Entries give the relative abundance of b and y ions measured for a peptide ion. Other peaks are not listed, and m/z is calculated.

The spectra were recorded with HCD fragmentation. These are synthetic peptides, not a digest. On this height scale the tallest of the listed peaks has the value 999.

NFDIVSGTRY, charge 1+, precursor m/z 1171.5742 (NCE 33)
> 262.119 = 212 b2
> 338.182 = 26 y2
> 377.146 = 324 b3
> 439.230 = 23 y3
> 490.230 = 212 b4
> 496.251 = 38 y4
> 583.283 = 43 y5
> 589.298 = 66 b5
> 682.352 = 39 y6
> 795.436 = 999 y7
> 910.463 = 72 y8
> 990.500 = 107 b9

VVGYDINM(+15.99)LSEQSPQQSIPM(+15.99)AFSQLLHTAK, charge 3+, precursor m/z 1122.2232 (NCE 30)
> 147.113 = 33 y1
> 199.144 = 205 b2
> 218.150 = 31 y2
> 256.166 = 134 b3
> 319.198 = 155 y3
> 456.257 = 200 y4
> 534.256 = 62 b5
> 569.341 = 59 y5
> 647.340 = 45 b6
> 680.358 = 928 y12^2
> 682.425 = 95 y6
> 810.483 = 47 y7
> 897.515 = 181 y8
> 908.418 = 58 b8
> 957.001 = 166 y17^2
> 1000.517 = 43 y18^2
> 1021.502 = 105 b9
> 1044.584 = 170 y9
> 1064.546 = 45 y19^2
> 1108.534 = 45 b10
> 1115.621 = 115 y10
> 1262.656 = 51 y11
> 1359.709 = 999 y12
> 1452.667 = 45 b13
> 1472.793 = 56 y13

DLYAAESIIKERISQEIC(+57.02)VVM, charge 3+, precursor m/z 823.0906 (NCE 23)
> 150.058 = 313 y1
> 229.118 = 58 b2
> 249.127 = 440 y2
> 348.195 = 25 y3
> 392.182 = 35 b3
> 463.219 = 31 b4
> 508.226 = 55 y4
> 534.256 = 24 b5
> 621.310 = 5 y5
> 663.298 = 31 b6
> 695.372 = 13 b12^2
> 750.330 = 15 b7
> 751.914 = 18 b13^2
> 795.430 = 17 b14^2
> 859.460 = 31 b15^2
> 859.471 = 31 y14^2
> 863.415 = 27 b8
> 923.981 = 135 b16^2
> 967.508 = 19 y16^2
> 976.499 = 57 b9
> 980.523 = 346 b17^2
> 1003.026 = 19 y17^2
> 1038.545 = 16 y18^2
> 1060.538 = 444 b18^2
> 1110.073 = 999 b19^2
> 1120.077 = 22 y19^2
> 1159.607 = 302 b20^2

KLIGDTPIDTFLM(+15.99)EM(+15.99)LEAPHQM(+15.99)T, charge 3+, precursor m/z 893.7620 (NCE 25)
> 120.066 = 130 y1
> 355.270 = 222 b3
> 527.793 = 161 b10^2
> 532.218 = 212 y4
> 628.366 = 226 b6
> 629.271 = 993 y5
> 683.278 = 360 y11^2
> 700.308 = 999 y6
> 739.820 = 163 y12^2
> 795.908 = 296 b14^2
> 829.351 = 569 y7
> 838.503 = 197 b8
> 869.426 = 456 b15^2
> 925.968 = 232 b16^2
> 942.435 = 357 y8
> 953.530 = 215 b9
> 1054.578 = 254 b10
> 1201.646 = 459 b11
> 1218.513 = 234 y10
> 1314.730 = 215 b12

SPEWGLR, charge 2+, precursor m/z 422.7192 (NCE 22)
> 175.119 = 63 y1
> 185.092 = 229 b2
> 288.203 = 25 y2
> 314.135 = 186 b3
> 330.677 = 37 y5^2
> 345.224 = 291 y3
> 379.203 = 999 y6^2
> 500.214 = 42 b4
> 531.304 = 386 y4
> 557.235 = 9 b5
> 660.346 = 377 y5
> 670.320 = 16 b6
> 757.399 = 38 y6

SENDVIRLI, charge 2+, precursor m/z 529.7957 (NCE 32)
> 132.102 = 47 y1
> 217.082 = 450 b2
> 245.186 = 43 y2
> 331.125 = 42 b3
> 401.287 = 323 y3
> 407.706 = 36 b7^2
> 421.758 = 5 y7^2
> 446.152 = 136 b4
> 464.248 = 8 b8^2
> 514.371 = 708 y4
> 545.220 = 28 b5
> 613.440 = 413 y5
> 728.466 = 381 y6
> 814.405 = 86 b7
> 842.509 = 999 y7
> 927.489 = 27 b8
> 971.552 = 16 y8

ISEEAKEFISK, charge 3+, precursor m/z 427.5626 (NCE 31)
> 147.113 = 162 y1
> 201.123 = 75 b2
> 234.145 = 287 y2
> 347.229 = 43 y3
> 376.221 = 15 y6^2
> 411.740 = 64 y7^2
> 476.261 = 108 y8^2
> 494.297 = 79 y4
> 524.271 = 12 b9^2
> 540.782 = 119 y9^2
> 584.298 = 999 y10^2
> 623.340 = 119 y5
> 751.435 = 95 y6
> 787.383 = 13 b7
> 822.472 = 121 y7
> 934.452 = 54 b8
> 951.515 = 130 y8

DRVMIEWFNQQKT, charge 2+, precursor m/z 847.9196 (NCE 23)
> 120.066 = 55 y1
> 248.160 = 302 y2
> 272.135 = 264 b2
> 376.219 = 128 y3
> 502.244 = 112 b4
> 615.328 = 309 b5
> 618.321 = 147 y5
> 660.314 = 199 b10^2
> 724.343 = 280 b11^2
> 744.371 = 435 b6
> 765.389 = 226 y6
> 788.390 = 842 b12^2
> 790.406 = 999 y12^2
> 930.450 = 330 b7
> 951.468 = 159 y7
> 1077.519 = 372 b8
> 1191.562 = 131 b9
> 1319.620 = 216 b10
> 1447.679 = 237 b11

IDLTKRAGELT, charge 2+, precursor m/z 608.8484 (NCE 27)
> 120.066 = 90 y1
> 229.118 = 385 b2
> 233.150 = 126 y2
> 342.202 = 114 b3
> 362.192 = 6 y3
> 364.227 = 2 b6^2
> 387.727 = 17 y7^2
> 399.745 = 5 b7^2
> 419.214 = 3 y4
> 428.256 = 10 b8^2
> 438.251 = 95 y8^2
> 443.250 = 73 b4
> 490.251 = 15 y5
> 492.777 = 342 b9^2
> 494.793 = 999 y9^2
> 549.319 = 683 b10^2
> 552.306 = 665 y10^2
> 646.352 = 116 y6
> 727.446 = 35 b6
> 774.447 = 115 y7
> 798.483 = 20 b7
> 855.505 = 14 b8
> 875.495 = 173 y8
> 984.547 = 126 b9
> 988.579 = 89 y9
> 1097.631 = 25 b10
> 1103.605 = 64 y10

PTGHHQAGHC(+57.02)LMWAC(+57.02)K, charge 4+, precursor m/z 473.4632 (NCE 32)
> 147.113 = 405 y1
> 199.108 = 130 b2
> 265.627 = 89 b5^2
> 307.143 = 883 y2
> 308.479 = 117 b9^3
> 329.656 = 138 b6^2
> 361.823 = 749 b10^3
> 378.181 = 639 y3
> 393.188 = 344 b4
> 393.686 = 62 b8^2
> 399.517 = 216 b11^3
> 462.215 = 686 b9^2
> 484.711 = 85 y7^2
> 500.222 = 235 y12^3
> 505.224 = 62 b13^3
> 530.247 = 125 b5
> 542.230 = 574 b10^2
> 545.908 = 161 y13^3
> 553.241 = 235 y8^2
> 564.260 = 999 y4
> 564.915 = 102 y14^3
> 598.598 = 619 y15^3
> 598.773 = 331 b11^2
> 617.270 = 180 y10^2
> 664.293 = 221 b12^2
> 681.299 = 74 y11^2
> 695.300 = 767 y5
> 749.829 = 221 y12^2
> 757.332 = 76 b13^2
> 786.364 = 133 b8
> 808.384 = 333 y6
> 968.415 = 200 y7

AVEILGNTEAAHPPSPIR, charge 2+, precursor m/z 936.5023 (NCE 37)
> 171.113 = 411 b2
> 175.119 = 112 y1
> 300.155 = 564 b3
> 385.256 = 87 y3
> 413.239 = 160 b4
> 569.341 = 95 y5
> 666.393 = 999 y6
> 803.452 = 186 y7
> 874.489 = 85 y8
> 945.526 = 228 y9
> 1074.569 = 125 y10
> 1175.617 = 126 y11
> 1289.660 = 107 y12
> 1346.681 = 508 y13
> 1459.765 = 303 y14
> 1572.849 = 62 y15
> 1701.892 = 26 y16

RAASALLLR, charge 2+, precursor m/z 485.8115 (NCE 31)
> 175.119 = 999 y1
> 228.146 = 24 b2
> 285.672 = 14 b6^2
> 288.203 = 56 y2
> 342.214 = 27 b7^2
> 401.287 = 48 y3
> 457.252 = 113 b5
> 514.371 = 57 y4
> 570.336 = 546 b6
> 585.408 = 25 y5
> 672.440 = 114 y6
> 683.420 = 824 b7
> 743.477 = 256 y7
> 796.504 = 534 b8
> 814.515 = 630 y8

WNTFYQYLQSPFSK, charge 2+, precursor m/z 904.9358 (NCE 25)
> 147.113 = 81 y1
> 234.145 = 180 y2
> 301.130 = 719 b2
> 381.213 = 67 y3
> 402.177 = 473 b3
> 478.266 = 938 y4
> 549.246 = 116 b4
> 549.285 = 8 y9^2
> 565.298 = 959 y5
> 630.817 = 61 y10^2
> 693.357 = 505 y6
> 704.351 = 12 y11^2
> 712.309 = 146 b5
> 754.875 = 120 y12^2
> 806.441 = 631 y7
> 811.896 = 39 y13^2
> 840.367 = 120 b6
> 969.504 = 828 y8
> 1003.431 = 82 b7
> 1097.563 = 798 y9
> 1116.515 = 81 b8
> 1244.573 = 93 b9
> 1260.626 = 999 y10
> 1331.605 = 72 b10
> 1407.694 = 443 y11
> 1508.742 = 529 y12
> 1575.727 = 17 b12
> 1622.785 = 93 y13
> 1662.759 = 11 b13

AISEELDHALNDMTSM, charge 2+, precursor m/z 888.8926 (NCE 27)
> 150.058 = 366 y1
> 185.128 = 226 b2
> 237.090 = 999 y2
> 338.138 = 405 y3
> 469.179 = 43 y4
> 530.246 = 151 b5
> 540.272 = 49 b10^2
> 597.293 = 47 b11^2
> 643.330 = 123 b6
> 654.807 = 978 b12^2
> 698.248 = 56 y6
> 720.327 = 56 b13^2
> 758.357 = 65 b7
> 770.851 = 331 b14^2
> 895.416 = 167 b8
> 966.453 = 321 b9
> 1079.537 = 730 b10
> 1134.455 = 54 y10
> 1193.580 = 340 b11
> 1308.607 = 593 b12
> 1439.647 = 560 b13
> 1540.695 = 256 b14